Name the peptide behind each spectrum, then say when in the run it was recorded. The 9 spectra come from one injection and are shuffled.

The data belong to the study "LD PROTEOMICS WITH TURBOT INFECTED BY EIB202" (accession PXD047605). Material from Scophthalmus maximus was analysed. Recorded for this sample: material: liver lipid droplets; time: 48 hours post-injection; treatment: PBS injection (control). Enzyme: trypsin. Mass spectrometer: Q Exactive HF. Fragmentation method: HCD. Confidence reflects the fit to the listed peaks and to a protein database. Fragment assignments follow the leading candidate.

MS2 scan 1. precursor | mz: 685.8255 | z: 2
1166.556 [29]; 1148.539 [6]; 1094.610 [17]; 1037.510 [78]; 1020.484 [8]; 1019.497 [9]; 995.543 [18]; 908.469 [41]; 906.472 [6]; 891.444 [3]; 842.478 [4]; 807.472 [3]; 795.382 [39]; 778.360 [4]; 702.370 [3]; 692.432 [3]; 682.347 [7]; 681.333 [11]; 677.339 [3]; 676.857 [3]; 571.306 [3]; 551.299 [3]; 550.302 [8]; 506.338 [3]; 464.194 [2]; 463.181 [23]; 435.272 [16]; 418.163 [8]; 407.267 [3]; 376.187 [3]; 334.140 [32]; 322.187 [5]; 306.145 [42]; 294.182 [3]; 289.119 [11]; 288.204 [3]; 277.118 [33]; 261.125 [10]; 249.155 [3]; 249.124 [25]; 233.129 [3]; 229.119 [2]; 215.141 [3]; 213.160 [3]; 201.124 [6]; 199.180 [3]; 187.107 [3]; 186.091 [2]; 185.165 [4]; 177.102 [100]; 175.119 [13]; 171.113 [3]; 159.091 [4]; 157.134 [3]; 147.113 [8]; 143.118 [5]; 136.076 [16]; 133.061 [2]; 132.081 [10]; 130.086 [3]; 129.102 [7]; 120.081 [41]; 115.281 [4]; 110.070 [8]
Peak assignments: 177.102 -> a1, 1037.510 -> y8, 306.145 -> a2, 120.081 -> imm F, 908.469 -> y7, 795.382 -> y6, 334.140 -> b2, 1166.556 -> y9, 463.181 -> b3, 435.272 -> y3, 175.119 -> y1, 681.333 -> y5, 1019.497 -> y8-18, 1020.484 -> y8-17, 550.302 -> y4, 1148.539 -> y9-18, 201.124 -> internal DL-28, 322.187 -> y2, 778.360 -> y6-17, 376.187 -> internal DLF, 891.444 -> y7-17, 229.119 -> internal DL
Assignment: [Carbamidomethyl]-FEELNMDLFR - 0.85 or something unlisted - 0.15
Eluted at 67.6 min

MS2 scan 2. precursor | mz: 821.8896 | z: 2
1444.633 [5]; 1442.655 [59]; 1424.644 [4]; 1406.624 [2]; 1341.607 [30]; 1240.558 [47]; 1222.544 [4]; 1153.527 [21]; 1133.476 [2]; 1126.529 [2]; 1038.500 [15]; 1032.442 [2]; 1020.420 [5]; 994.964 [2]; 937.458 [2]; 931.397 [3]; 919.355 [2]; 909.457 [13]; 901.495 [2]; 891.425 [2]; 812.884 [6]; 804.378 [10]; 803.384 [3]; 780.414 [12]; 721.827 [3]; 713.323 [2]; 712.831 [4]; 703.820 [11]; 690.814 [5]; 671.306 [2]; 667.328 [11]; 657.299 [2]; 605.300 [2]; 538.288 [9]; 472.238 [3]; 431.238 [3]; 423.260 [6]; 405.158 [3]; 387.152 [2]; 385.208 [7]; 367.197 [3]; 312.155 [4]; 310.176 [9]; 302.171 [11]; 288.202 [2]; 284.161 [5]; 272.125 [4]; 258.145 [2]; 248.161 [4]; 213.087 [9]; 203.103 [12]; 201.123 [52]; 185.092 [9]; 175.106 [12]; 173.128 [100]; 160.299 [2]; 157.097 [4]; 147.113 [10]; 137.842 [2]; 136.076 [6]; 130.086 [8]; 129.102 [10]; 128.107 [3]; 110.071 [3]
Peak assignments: 173.128 -> a2, 1442.655 -> y12, 201.123 -> b2, 1240.558 -> y10, 1341.607 -> y11, 1153.527 -> y9, 1038.500 -> y8, 909.457 -> y7, 780.414 -> y6, 203.103 -> internal TT, 175.106 -> internal TT-28, 302.171 -> b3, 667.328 -> y5, 129.102 -> y1-18, 147.113 -> y1, 310.176 -> y2, 185.092 -> internal TT-18, 538.288 -> y4, 130.086 -> y1-17, 385.208 -> b4-18, 812.884 -> prec-18^2, 423.260 -> y3, 136.076 -> imm Y, 284.161 -> b3-18, 1424.644 -> y12-18, 1222.544 -> y10-18, 712.831 -> y12-18^2, 405.158 -> internal TTSD, 721.827 -> y12^2, 472.238 -> b5-18, 713.323 -> y12-17^2, 671.306 -> y11^2
Assignment: TVTTSDEELEDLYK - 0.99
Eluted at 36.6 min

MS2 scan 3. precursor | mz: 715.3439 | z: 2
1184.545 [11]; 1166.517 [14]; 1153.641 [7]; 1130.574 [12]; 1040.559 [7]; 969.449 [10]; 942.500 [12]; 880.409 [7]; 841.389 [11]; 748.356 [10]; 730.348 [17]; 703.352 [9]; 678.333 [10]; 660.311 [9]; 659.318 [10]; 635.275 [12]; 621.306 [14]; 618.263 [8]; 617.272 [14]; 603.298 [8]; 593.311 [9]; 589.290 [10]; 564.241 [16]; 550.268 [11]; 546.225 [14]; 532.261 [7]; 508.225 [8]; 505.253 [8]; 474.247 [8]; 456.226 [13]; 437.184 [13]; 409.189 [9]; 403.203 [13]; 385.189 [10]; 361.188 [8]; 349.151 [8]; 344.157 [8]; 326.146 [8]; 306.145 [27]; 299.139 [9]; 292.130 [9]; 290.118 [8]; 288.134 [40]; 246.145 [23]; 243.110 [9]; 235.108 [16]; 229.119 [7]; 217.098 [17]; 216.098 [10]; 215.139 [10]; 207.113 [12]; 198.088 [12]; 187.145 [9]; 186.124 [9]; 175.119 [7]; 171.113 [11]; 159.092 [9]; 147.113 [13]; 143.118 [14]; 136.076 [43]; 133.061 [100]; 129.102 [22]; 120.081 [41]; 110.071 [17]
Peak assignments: 133.061 -> y1, 136.076 -> imm Y, 120.081 -> imm F, 288.134 -> b3-18, 306.145 -> b3, 246.145 -> y2, 217.098 -> b2-18, 235.108 -> b2, 621.306 -> b6, 1166.517 -> b11-18, 403.203 -> internal SAML, 437.184 -> b4, 198.088 -> internal NT-18, 207.113 -> a2, 1184.545 -> b11, 841.389 -> b8, 550.268 -> b5, 589.290 -> y5, 215.139 -> internal TI, 678.333 -> b7, 969.449 -> b9, 216.098 -> internal NT, 243.110 -> internal QN, 187.145 -> internal TI-28, 409.189 -> a4, 292.130 -> internal YQ, 593.311 -> a6, 660.311 -> b7-18, 603.298 -> b6-18, 326.146 -> internal QNT-18, 344.157 -> internal QNT, 290.118 -> internal SAM, 349.151 -> internal GYQ, 880.409 -> y8, 229.119 -> y2-17, 532.261 -> b5-18
Assignment: FSAMLAGYQNTIN - 0.99
Eluted at 51.4 min

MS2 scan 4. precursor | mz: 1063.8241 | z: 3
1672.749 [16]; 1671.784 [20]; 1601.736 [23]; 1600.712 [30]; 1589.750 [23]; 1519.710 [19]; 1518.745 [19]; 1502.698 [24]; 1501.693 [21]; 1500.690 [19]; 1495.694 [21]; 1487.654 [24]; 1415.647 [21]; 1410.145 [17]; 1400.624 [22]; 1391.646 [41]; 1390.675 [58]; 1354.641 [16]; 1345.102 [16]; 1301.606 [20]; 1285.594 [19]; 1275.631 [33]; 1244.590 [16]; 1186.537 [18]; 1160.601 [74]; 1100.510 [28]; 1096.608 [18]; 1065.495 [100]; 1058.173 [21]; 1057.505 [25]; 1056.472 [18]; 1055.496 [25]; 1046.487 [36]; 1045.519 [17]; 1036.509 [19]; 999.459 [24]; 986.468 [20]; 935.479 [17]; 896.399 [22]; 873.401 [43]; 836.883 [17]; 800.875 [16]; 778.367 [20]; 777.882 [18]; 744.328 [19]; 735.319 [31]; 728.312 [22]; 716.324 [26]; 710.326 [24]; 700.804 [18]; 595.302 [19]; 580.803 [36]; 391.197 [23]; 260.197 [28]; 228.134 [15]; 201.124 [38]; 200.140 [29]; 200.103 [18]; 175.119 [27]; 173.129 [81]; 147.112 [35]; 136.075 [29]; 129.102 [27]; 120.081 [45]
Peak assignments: 173.129 -> a2, 1160.601 -> y9, 1390.675 -> y11, 201.124 -> b2, 580.803 -> y9^2, 147.112 -> y1, 1275.631 -> y10, 735.319 -> b13-18^2, 1600.712 -> b14, 260.197 -> y2, 1100.510 -> b9, 129.102 -> y1-18, 716.324 -> b6, 999.459 -> b8, 1487.654 -> b13, 1502.698 -> y12-17+i, 1589.750 -> y13, 1400.624 -> b12, 1058.173 -> prec-17^3, 1501.693 -> y12-17, 1671.784 -> b15, 744.328 -> b13^2, 1285.594 -> b11, 1500.690 -> y12-18, 200.103 -> internal AQ, 1096.608 -> y9-64, 700.804 -> b12^2, 1045.519 -> y8-18, 800.875 -> b14^2
Assignment: TVN[Deamidated]EDRPWTGQDSLAQDDPEM[Oxidation]WDLLLK - 0.90
Eluted at 68.3 min

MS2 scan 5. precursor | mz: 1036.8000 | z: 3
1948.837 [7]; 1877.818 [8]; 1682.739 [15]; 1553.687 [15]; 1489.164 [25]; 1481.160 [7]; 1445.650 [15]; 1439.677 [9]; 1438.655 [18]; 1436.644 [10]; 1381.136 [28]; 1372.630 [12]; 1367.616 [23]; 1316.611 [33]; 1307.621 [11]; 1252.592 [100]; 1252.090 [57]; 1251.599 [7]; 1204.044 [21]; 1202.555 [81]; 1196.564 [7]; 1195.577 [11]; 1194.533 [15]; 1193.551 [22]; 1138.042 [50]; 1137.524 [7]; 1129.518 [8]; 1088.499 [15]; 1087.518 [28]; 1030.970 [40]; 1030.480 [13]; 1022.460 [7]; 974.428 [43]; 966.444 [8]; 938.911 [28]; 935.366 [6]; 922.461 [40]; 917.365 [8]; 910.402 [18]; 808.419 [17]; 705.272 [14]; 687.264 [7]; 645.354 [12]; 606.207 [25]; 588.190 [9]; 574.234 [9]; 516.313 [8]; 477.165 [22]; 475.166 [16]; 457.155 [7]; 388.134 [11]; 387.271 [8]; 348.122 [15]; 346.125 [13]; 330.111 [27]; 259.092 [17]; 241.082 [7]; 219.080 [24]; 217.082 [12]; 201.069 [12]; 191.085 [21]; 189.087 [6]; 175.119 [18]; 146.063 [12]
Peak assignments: 1252.592 -> y10, 1202.555 -> y21^2, 1252.090 -> y22^2, 1138.042 -> y20^2, 974.428 -> y17^2, 922.461 -> y7, 1030.970 -> y18^2, 1316.611 -> y23^2, 1087.518 -> y19^2, 1381.136 -> y24^2, 938.911 -> y16^2, 330.111 -> b3-18, 606.207 -> b5, 1489.164 -> y26^2, 219.080 -> b2, 1367.616 -> y11, 477.165 -> b4, 1193.551 -> y21-18^2, 191.085 -> a2, 175.119 -> y1, 910.402 -> y15^2, 1438.655 -> y12, 259.092 -> internal EE, 808.419 -> y6, 475.166 -> internal SEEE, 348.122 -> b3, 1553.687 -> y13, 1445.650 -> y25^2, 1682.739 -> y14, 705.272 -> b6, 346.125 -> internal SEE, 201.069 -> b2-18, 217.082 -> internal SE, 1372.630 -> y24-17^2, 645.354 -> y5, 388.134 -> internal EEE, 1195.577 -> y9, 1436.644 -> y25-18^2, 1129.518 -> y20-17^2, 516.313 -> y4, 387.271 -> y3, 241.082 -> internal EE-18, 687.264 -> b6-18, 1022.460 -> y18-17^2, 189.087 -> internal SE-28, 935.366 -> b8
Assignment: MSEEEVETLLAGHEDAN[Deamidated]GC[Carbamidomethyl]INYEELVR - 0.99
Eluted at 65.0 min

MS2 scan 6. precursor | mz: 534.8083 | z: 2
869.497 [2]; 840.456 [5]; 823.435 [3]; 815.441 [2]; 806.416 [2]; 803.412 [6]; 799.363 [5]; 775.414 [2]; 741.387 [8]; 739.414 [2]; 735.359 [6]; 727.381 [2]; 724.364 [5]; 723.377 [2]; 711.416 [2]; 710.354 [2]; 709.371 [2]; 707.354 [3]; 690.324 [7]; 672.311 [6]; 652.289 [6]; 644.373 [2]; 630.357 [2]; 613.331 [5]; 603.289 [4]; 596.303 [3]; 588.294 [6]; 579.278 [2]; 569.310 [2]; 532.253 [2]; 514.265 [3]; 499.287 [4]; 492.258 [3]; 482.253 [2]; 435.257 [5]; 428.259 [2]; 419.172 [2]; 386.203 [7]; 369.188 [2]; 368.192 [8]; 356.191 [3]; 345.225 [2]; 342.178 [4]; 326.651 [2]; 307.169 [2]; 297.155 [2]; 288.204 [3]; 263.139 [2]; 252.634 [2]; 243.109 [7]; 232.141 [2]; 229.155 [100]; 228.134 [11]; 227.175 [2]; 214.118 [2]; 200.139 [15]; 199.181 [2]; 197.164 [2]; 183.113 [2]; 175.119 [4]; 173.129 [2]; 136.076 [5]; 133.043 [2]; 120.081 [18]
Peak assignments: 229.155 -> y2, 200.139 -> a2, 228.134 -> b2, 368.192 -> b4-18, 741.387 -> b7, 243.109 -> internal NQ, 386.203 -> b4, 724.364 -> b7-17, 613.331 -> b6, 840.456 -> b8, 499.287 -> b5, 342.178 -> internal NQV, 596.303 -> b6-17, 823.435 -> b8-17, 356.191 -> internal INQ, 297.155 -> b3-18, 723.377 -> b7-18
Assignment: NLSAINQVPL - 0.99
Eluted at 55.2 min

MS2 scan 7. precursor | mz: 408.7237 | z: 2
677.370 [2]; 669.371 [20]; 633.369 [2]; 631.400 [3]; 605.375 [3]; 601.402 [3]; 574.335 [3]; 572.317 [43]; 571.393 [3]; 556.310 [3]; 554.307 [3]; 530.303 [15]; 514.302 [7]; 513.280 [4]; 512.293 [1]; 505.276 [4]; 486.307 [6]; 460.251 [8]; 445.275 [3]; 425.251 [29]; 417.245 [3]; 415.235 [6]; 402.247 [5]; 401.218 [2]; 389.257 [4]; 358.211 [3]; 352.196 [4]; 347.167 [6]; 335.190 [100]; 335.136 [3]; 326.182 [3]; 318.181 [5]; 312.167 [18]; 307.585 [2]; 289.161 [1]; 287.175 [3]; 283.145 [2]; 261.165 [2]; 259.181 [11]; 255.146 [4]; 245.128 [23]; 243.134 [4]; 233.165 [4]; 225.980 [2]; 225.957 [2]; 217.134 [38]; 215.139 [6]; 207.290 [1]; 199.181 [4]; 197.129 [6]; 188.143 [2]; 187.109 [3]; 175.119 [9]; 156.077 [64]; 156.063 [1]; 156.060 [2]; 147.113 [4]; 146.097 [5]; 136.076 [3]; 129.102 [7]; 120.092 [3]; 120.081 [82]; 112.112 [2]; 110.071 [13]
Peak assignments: 335.190 -> y6^2, 120.081 -> imm F, 156.077 -> y1, 572.317 -> y5, 217.134 -> a2, 425.251 -> y4, 245.128 -> b2, 669.371 -> y6, 312.167 -> y3, 110.071 -> imm H, 514.302 -> internal PFLGV, 415.235 -> internal PFLG, 318.181 -> internal FLG, 505.276 -> b4, 255.146 -> y2, 358.211 -> internal PFL
Assignment: FPFLGVH - 0.99
Eluted at 52.3 min

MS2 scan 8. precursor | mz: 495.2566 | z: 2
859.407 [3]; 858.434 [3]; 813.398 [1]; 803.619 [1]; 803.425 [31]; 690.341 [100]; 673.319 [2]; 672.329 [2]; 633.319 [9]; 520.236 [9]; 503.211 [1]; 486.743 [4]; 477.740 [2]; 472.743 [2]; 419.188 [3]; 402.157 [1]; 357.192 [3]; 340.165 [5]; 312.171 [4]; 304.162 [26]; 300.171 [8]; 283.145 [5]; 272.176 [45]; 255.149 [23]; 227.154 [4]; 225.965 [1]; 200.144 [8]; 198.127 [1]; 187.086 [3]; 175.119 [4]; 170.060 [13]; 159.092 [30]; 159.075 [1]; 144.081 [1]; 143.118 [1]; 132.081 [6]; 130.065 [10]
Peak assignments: 690.341 -> y6, 272.176 -> a2, 803.425 -> y7, 159.092 -> imm W, 304.162 -> y2, 633.319 -> y5, 520.236 -> y4, 300.171 -> b2, 175.119 -> y1, 486.743 -> prec-17^2, 357.192 -> b3, 419.188 -> y3, 673.319 -> y6-17, 672.329 -> y6-18, 503.211 -> y4-17
Assignment: WLGLTDER - 0.99
Eluted at 35.4 min

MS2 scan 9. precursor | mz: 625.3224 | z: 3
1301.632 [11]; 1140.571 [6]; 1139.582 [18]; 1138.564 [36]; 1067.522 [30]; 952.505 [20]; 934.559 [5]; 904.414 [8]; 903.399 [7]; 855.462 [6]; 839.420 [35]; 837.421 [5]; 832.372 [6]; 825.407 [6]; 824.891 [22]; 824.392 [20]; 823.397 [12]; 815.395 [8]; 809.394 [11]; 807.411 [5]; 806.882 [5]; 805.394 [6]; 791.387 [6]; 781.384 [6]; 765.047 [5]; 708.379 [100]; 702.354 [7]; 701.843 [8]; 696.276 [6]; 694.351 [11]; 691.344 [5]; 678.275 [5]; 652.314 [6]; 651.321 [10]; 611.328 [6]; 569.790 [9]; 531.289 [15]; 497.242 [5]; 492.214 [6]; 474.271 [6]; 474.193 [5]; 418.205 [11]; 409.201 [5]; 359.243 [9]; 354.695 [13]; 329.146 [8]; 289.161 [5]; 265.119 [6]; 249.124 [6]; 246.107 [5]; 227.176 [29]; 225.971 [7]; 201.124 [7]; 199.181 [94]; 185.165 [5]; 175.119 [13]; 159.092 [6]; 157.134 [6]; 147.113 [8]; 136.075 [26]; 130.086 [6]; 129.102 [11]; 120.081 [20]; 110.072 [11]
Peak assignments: 708.379 -> y6, 199.181 -> a2, 1138.564 -> y10, 839.420 -> y7, 1067.522 -> y9, 227.176 -> b2, 136.075 -> imm Y, 824.891 -> y15^2+i, 824.392 -> y15^2, 952.505 -> y8, 354.695 -> y6^2, 175.119 -> y1, 1301.632 -> y11, 110.072 -> imm H, 651.321 -> y11^2, 359.243 -> y3, 569.790 -> y10^2, 815.395 -> y15-18^2, 701.843 -> y12^2, 201.124 -> internal LS, 474.271 -> y4, 611.328 -> y5, 265.119 -> internal TY, 807.411 -> b8, 691.344 -> y6-17, 246.107 -> internal SGT
Assignment: LLSGTTYADLMPHDLAR - 0.99
Eluted at 51.0 min